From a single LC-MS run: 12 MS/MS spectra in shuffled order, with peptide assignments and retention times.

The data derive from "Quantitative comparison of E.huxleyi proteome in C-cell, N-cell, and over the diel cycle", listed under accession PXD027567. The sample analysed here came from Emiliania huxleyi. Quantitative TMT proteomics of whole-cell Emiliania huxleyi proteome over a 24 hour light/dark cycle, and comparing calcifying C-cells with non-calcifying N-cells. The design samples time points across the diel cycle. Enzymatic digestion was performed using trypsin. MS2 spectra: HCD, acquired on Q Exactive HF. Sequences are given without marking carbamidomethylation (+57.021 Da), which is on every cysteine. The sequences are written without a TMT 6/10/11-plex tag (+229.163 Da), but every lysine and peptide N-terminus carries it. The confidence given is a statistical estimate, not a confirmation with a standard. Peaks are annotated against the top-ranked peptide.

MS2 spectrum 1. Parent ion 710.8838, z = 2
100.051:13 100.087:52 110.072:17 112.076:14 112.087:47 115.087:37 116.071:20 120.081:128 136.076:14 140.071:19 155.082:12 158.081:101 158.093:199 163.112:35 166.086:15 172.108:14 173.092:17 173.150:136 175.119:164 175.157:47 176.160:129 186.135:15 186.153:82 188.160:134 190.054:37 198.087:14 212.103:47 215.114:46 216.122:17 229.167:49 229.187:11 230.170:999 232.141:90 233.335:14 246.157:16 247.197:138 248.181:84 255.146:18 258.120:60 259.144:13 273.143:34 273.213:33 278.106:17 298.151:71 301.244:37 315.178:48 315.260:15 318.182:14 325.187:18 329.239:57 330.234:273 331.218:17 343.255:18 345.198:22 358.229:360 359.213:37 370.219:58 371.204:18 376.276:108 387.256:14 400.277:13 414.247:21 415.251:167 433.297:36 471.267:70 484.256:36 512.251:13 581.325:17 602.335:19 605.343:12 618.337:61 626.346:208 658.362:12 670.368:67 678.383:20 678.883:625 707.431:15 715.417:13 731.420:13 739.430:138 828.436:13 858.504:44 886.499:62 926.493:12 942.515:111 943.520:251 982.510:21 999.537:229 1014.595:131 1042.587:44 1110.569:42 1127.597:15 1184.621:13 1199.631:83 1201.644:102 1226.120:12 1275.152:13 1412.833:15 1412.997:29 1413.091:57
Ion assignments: y1 +R (175.119), y2 +G (232.141), b1 +Q (358.229), b2 +G (415.251), b4 +PN (626.346), b5 +L (739.430), b6 +F (886.499), b7 +G (943.520), b8 +V (1042.587), y1-NH3 (158.093), y2-NH3 (215.114), y3-CH4SO (315.178), y4-CH4SO (414.247), y5-CH4SO (471.267), y6-CH4SO (618.337), y7-CH4SO (731.420), y9-CH4SO (942.515), y10-CH4SO (999.537), b7-NH3 (926.493), a1 (330.234), a2 (387.256), a6 (858.504), a8 (1014.595), precursor-CH4SO(2+) (678.883), int(LFG) (318.182), int(PNL) (325.187), immonium R-NH3 (112.087), immonium F (120.081), tag ion (230.170)
Proposed peptides:
- QGPNLFGVM(+15.99)GR, 0.99
tR = 102.9 min

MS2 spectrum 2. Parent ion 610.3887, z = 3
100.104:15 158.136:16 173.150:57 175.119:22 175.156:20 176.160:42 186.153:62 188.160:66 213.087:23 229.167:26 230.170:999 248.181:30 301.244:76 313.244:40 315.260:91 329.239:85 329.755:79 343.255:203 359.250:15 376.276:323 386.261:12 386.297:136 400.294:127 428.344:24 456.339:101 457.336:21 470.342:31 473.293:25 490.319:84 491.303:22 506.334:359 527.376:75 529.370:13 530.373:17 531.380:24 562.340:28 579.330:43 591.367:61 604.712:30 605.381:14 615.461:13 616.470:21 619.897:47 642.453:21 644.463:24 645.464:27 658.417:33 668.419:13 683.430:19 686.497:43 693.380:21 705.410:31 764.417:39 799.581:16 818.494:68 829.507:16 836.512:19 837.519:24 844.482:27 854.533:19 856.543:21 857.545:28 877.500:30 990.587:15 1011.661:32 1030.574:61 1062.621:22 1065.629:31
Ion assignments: y1 +K (376.276), y2 +N (490.319), y3 +T (591.367), y4 +N (705.410), y5 +L (818.494), y7 +PD (1030.574), b1 +V (329.239), b2 +K (686.497), b3 +L (799.581), b3(2+) (400.294), b5 +PD (1011.661), b5(2+) (506.334), b7(2+) +LN (619.897), y1-NH3 (359.250), y2-NH3 (473.293), a1 (301.244), precursor-NH3(3+) (604.712), int(KLPD) (683.430), tag ion (230.170)
Proposed peptides:
- VKLPDLNTNK, 0.99
tR = 126.6 min

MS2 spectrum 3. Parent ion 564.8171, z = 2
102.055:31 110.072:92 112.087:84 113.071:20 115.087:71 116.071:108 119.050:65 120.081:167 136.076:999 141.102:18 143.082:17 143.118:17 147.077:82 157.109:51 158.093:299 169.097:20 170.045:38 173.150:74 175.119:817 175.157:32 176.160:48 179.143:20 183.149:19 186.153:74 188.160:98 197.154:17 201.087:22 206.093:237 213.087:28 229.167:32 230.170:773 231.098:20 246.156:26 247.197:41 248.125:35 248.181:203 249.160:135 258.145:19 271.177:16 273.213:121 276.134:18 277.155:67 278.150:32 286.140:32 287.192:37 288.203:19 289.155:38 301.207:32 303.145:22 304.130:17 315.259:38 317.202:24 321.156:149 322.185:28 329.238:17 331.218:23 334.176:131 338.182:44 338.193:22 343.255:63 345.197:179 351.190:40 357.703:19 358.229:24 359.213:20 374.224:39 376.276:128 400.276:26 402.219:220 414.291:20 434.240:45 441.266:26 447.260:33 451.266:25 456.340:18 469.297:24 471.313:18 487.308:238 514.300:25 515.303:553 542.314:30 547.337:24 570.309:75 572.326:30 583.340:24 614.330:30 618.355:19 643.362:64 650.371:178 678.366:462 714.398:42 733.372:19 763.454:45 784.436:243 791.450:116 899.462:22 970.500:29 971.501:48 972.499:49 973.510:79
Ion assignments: y1 +R (175.119), y2 +Y (338.182), y3 +L (451.266), y4 +Y (614.330), y6 +GL (784.436), b1 +D (345.197), b2 +G (402.219), b3 +L (515.303), b4 +Y (678.366), b5 +L (791.450), y1-H2O (157.109), y1-NH3 (158.093), y2-NH3 (321.156), y3-NH3 (434.240), a1 (317.202), a2 (374.224), a3 (487.308), a4 (650.371), a5 (763.454), int(LY-CO) (249.160), int(LY) (277.155), int(GLY) (334.176), int(GLYL) (447.260), immonium R-NH3 (112.087), immonium Y (136.076), tag ion (230.170)
Proposed peptides:
- DGLYLYR, 0.99
tR = 99.5 min

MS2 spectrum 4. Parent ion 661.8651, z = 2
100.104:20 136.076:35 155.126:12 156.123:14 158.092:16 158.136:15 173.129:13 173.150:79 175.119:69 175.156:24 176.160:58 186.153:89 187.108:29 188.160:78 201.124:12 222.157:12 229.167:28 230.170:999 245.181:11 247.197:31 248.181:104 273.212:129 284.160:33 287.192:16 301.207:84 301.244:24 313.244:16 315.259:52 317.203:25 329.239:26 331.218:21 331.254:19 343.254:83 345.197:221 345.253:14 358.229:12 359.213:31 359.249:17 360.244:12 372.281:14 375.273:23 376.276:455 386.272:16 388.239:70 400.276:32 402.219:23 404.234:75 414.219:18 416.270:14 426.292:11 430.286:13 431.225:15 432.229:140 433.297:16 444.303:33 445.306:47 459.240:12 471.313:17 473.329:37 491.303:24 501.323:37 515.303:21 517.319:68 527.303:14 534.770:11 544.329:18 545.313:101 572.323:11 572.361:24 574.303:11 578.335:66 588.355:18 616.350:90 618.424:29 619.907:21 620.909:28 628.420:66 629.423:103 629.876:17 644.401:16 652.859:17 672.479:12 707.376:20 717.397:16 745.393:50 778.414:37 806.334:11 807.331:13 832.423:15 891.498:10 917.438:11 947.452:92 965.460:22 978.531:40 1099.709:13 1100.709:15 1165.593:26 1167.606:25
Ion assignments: y1 +K (376.276), y2 +D (491.303), y3 +S (578.335), y4 +E (707.376), y5 +A (778.414), y6 +L (891.498), y7 +S (978.531), b1 +D (345.197), b2 +S (432.229), b3 +L (545.313), b4 +A (616.350), b5 +E (745.393), b6 +S (832.423), b7 +D (947.452), y1-NH3 (359.249), b2-H2O (414.219), b3-H2O (527.303), a1 (317.203), a2 (404.234), a3 (517.319), a4 (588.355), a5 (717.397), precursor-H2O(2+) (652.859), tag ion (230.170)
Proposed peptides:
- DSLAESDK, 0.99
tR = 41.1 min

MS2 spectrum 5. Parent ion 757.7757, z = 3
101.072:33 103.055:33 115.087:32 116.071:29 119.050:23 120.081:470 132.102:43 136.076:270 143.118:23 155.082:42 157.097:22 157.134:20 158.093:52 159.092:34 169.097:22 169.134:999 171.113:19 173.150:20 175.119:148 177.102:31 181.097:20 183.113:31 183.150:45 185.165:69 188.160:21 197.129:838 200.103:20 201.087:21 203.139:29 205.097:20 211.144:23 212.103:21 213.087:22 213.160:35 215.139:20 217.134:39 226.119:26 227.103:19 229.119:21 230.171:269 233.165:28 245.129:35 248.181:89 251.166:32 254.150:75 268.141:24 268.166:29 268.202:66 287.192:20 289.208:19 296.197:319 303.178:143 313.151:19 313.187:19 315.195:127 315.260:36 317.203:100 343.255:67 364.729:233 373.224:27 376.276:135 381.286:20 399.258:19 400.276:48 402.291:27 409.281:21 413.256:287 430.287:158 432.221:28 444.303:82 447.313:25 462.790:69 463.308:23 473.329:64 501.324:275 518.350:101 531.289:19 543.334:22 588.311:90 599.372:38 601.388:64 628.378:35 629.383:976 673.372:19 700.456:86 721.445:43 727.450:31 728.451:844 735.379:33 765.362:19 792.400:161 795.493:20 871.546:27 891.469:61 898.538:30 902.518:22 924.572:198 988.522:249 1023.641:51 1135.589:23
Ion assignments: y1 +R (175.119), y3 +GA (303.178), y4 +E (432.221), y5 +V (531.289), y6 +G (588.311), y7 +F (735.379), y8 +G (792.400), y9 +V (891.469), y10 +P (988.522), y11 +F (1135.589), b1 +S (317.203), b2 +L (430.287), b3 +A (501.324), b4 +Q (629.383), b5 +V (728.451), b7 +PV (924.572), b8 +V (1023.641), y1-NH3 (158.093), a1 (289.208), a2 (402.291), a3 (473.329), a4 (601.388), a5 (700.456), int(VG) (157.097), int(VP-CO) (169.134), int(GF-CO) (177.102), int(VL-CO) (185.165), int(VP) (197.129), int(AQ) (200.103), int(GF) (205.097), int(VL) (213.160), int(FP-CO) (217.134), int(VE) (229.119), int(FP) (245.129), int(PVG) (254.150), int(VPV) (296.197), int(LAQ) (313.187), int(PVVL) (409.281), immonium Q (101.072), immonium F (120.081), tag ion (230.171)
Proposed peptides:
- SLAQVPVVLFPVGFGVEGAR, 0.99
tR = 234.8 min

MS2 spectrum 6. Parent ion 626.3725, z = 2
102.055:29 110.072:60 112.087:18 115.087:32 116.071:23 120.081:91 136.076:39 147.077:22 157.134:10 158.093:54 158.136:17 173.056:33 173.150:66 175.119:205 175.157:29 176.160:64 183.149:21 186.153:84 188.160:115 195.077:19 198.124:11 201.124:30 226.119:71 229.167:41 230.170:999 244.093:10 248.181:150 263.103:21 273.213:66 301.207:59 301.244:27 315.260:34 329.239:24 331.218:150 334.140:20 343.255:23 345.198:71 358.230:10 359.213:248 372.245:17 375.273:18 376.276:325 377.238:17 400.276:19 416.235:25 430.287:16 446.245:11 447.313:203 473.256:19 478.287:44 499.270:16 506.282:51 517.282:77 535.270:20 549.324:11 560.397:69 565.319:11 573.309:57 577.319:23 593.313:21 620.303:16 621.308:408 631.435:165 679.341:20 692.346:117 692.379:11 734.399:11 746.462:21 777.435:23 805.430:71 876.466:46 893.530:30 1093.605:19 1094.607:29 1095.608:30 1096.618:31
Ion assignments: y1 +K (376.276), y2 +A (447.313), y3 +L (560.397), y4 +A (631.435), y5 +D (746.462), y6 +F (893.530), b1 +E (359.213), b2 +F (506.282), b3 +D (621.308), b4 +A (692.346), b5 +L (805.430), b6 +A (876.466), y2-NH3 (430.287), a1 (331.218), a2 (478.287), a3 (593.313), a5 (777.435), int(FDA) (334.140), immonium E (102.055), immonium F (120.081), tag ion (230.170)
Proposed peptides:
- EFDALAK, 0.99
tR = 115.2 min

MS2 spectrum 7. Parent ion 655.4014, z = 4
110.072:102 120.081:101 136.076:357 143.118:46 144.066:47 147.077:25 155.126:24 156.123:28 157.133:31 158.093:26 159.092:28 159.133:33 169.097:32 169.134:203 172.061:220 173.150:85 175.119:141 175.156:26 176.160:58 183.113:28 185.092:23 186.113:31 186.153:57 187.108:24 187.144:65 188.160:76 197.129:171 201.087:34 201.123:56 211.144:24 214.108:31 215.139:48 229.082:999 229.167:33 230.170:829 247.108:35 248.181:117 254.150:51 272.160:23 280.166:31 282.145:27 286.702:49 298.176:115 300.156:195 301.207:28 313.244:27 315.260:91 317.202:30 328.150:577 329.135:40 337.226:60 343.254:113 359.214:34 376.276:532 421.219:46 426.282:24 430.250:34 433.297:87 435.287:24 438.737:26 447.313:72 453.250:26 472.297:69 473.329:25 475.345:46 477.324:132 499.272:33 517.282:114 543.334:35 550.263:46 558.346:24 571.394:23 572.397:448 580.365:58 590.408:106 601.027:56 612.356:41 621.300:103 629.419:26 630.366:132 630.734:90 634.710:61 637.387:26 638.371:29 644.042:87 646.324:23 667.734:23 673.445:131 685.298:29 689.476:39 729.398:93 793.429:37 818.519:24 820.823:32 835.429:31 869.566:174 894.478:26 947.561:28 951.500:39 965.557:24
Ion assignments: y1 +K (376.276), y2 +T (477.324), y3 +L (590.408), y4 +V (689.476), y5 +E (818.519), y6 +E (947.561), y10(3+) (630.734), b1 +L (343.254), b2 +E (472.297), b3 +A (543.334), b5 +AD (729.398), b10(3+) (601.027), b11(2+) +E (965.557), b11(3+) (644.042), y3-H2O (572.397), y3-H2O(2+) (286.702), a1 (315.260), tag ion (230.170)
Proposed peptides:
- LEAADKEKVEEVLTK, 0.99
tR = 171.9 min

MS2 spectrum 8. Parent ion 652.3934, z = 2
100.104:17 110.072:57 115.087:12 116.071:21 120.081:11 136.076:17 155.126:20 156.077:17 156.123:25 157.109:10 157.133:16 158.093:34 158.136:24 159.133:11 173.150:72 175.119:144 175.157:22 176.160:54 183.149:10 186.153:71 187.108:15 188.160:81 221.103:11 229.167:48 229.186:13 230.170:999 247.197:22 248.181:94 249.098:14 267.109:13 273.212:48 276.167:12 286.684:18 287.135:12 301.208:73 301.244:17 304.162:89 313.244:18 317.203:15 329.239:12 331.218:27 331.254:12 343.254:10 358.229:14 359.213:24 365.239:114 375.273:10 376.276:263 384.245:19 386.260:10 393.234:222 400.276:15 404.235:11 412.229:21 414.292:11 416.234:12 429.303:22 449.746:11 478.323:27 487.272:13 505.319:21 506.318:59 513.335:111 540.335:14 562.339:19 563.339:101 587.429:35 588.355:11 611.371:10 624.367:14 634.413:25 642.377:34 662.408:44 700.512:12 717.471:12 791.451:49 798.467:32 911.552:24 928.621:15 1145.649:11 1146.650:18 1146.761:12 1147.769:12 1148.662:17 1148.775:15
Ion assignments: y1 +K (376.276), y2 +H (513.335), y3 +E (642.377), y5 +GV (798.467), y6 +I (911.552), b1 +Y (393.234), b2 +I (506.318), b3 +G (563.339), b4 +V (662.408), b5 +E (791.451), y3-H2O (624.367), a1 (365.239), a2 (478.323), a4 (634.413), immonium H (110.072), immonium Y (136.076), tag ion (230.170)
Proposed peptides:
- YIGVEHK, 0.99
tR = 48.3 min

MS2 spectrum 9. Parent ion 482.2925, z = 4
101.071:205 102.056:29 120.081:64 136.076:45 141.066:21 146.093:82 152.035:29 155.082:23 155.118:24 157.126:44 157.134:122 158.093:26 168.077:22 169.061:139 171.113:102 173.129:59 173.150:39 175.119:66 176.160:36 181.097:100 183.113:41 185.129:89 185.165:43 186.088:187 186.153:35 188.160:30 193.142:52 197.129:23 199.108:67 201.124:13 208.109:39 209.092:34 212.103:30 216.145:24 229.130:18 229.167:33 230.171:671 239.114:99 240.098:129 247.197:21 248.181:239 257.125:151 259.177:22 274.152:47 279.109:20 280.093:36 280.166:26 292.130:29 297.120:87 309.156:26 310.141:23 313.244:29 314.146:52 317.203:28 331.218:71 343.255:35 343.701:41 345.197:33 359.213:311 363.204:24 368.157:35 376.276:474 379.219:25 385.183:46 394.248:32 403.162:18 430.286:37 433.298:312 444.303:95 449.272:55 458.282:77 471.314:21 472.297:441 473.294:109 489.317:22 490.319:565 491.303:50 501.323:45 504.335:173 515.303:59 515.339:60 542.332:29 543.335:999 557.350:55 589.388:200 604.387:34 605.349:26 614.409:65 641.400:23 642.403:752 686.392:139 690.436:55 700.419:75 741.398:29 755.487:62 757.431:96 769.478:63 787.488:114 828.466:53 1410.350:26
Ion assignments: y1 +K (376.276), y2 +N (490.319), y3 +V (589.388), y4 +T (690.436), y5 +P (787.488), y5(2+) (394.248), y6(2+) +Q (458.282), b1 +E (359.213), b2 +L (472.297), b3 +A (543.335), b4 +V (642.403), b5 +I (755.487), y2-NH3 (473.294), y5-H2O (769.478), y6-H2O(2+) (449.272), a1 (331.218), a2 (444.303), a3 (515.339), a4 (614.409), int(LA-CO) (157.134), int(GQ-CO) (158.093), int(AV) (171.113), int(TV-CO) (173.129), int(PT-H2O) (181.097), int(TV-H2O) (183.113), int(LA) (185.129), int(GQ) (186.088), int(PT) (199.108), int(TV) (201.124), int(QQ-CO) (229.130), int(QQ) (257.125), int(GQQ) (314.146), int(AGQQ) (385.183), immonium Q (101.071), immonium E (102.056), tag ion (230.171)
Proposed peptides:
- ELAVIAGQQPTVNK, 0.99
tR = 139.9 min

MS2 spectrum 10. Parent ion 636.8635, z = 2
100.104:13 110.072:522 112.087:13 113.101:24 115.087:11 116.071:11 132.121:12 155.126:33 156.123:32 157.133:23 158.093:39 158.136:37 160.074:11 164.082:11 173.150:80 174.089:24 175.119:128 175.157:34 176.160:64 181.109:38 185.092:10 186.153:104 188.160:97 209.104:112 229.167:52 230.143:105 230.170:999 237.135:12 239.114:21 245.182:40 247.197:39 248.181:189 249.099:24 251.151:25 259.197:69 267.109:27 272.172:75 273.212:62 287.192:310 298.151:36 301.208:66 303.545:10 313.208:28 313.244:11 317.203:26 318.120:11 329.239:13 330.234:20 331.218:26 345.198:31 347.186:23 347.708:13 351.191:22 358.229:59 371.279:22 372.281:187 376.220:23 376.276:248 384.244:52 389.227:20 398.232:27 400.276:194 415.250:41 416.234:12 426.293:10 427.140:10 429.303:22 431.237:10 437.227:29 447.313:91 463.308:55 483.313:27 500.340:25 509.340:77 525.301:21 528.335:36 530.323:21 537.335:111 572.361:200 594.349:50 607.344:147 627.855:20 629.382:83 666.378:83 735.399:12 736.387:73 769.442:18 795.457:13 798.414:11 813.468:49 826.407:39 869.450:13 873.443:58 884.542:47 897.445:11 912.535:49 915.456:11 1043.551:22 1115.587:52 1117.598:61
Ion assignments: y1 +K (376.276), y2 +A (447.313), y3 +C (607.344), y4 +E (736.387), y5 +H (873.443), y5(2+) (437.227), b1 +G (287.192), b2 +L (400.276), b3 +H (537.335), b4 +E (666.378), b5 +C (826.407), b6 +A (897.445), y2-H2O (429.303), a1 (259.197), a2 (372.281), a3 (509.340), a5 (798.414), a6 (869.450), precursor-H2O(2+) (627.855), int(HEC) (427.140), immonium H (110.072), tag ion (230.170)
Proposed peptides:
- GLHECAK, 0.99
tR = 25.3 min

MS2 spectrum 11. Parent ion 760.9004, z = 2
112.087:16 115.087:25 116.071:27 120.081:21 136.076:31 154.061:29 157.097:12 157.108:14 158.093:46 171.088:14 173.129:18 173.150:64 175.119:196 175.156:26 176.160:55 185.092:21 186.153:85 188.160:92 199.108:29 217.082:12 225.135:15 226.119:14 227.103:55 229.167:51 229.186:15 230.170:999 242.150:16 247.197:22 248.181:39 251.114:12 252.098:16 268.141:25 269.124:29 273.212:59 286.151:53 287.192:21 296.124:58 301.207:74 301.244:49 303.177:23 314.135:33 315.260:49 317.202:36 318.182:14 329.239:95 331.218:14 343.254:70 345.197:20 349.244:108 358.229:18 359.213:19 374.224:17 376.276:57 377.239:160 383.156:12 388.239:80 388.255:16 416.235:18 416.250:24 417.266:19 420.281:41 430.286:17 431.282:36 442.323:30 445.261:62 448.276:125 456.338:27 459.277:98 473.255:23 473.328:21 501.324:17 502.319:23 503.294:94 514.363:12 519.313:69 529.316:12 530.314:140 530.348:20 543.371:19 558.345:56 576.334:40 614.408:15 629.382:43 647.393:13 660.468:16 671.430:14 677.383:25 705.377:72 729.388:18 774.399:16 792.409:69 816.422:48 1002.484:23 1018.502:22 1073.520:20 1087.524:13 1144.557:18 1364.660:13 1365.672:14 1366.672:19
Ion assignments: y1 +R (175.119), y2 +Q (303.177), y4 +SI (503.294), y6 +PE (729.388), y7 +S (816.422), y9 +GE (1002.484), y10 +A (1073.520), y11 +A (1144.557), b1 +F (377.239), b2 +A (448.276), b3 +A (519.313), b4 +G (576.334), b5 +E (705.377), b6 +S (792.409), b8 +PE (1018.502), y1-H2O (157.108), y1-NH3 (158.093), y2-NH3 (286.151), b6-H2O (774.399), b9-H2O (1087.524), a1 (349.244), a2 (420.281), a5 (677.383), int(ESP-H2O) (296.124), int(ESP) (314.135), immonium R-NH3 (112.087), immonium F (120.081), tag ion (230.170)
Proposed peptides:
- FAAGESPESIQR, 0.99
tR = 74.8 min

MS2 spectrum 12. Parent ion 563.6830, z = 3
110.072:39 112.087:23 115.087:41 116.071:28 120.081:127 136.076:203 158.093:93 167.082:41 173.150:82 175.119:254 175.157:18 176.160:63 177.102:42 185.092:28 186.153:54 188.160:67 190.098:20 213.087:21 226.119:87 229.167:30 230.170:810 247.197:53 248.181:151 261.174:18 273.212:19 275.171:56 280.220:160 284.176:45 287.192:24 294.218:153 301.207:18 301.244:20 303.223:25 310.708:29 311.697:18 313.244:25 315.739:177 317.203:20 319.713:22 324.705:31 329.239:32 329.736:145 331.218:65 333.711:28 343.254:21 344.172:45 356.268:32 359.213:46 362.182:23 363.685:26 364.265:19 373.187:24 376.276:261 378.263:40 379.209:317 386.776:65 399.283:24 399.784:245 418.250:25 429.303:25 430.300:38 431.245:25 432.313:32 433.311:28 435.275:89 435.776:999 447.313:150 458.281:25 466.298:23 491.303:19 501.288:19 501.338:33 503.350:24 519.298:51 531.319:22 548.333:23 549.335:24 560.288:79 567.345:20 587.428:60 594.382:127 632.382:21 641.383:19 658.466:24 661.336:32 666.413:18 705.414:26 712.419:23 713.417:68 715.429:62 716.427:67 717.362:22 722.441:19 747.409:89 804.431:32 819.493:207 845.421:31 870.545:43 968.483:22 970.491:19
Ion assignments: y1 +K (376.276), y2 +A (447.313), y3 +F (594.382), y4 +Q (722.441), y5 +P (819.493), b1 +K (587.428), b1(2+) (294.218), b2 +A (658.466), b2(2+) (329.736), b3(2+) +P (378.263), b4 +D (870.545), b4(2+) (435.776), b6(2+) +PQ (548.333), y2-H2O (429.303), y4-NH3 (705.414), int(PQF) (373.187), immonium F (120.081), tag ion (230.170)
Proposed peptides:
- KAPDPQFAK, 0.99
tR = 69.5 min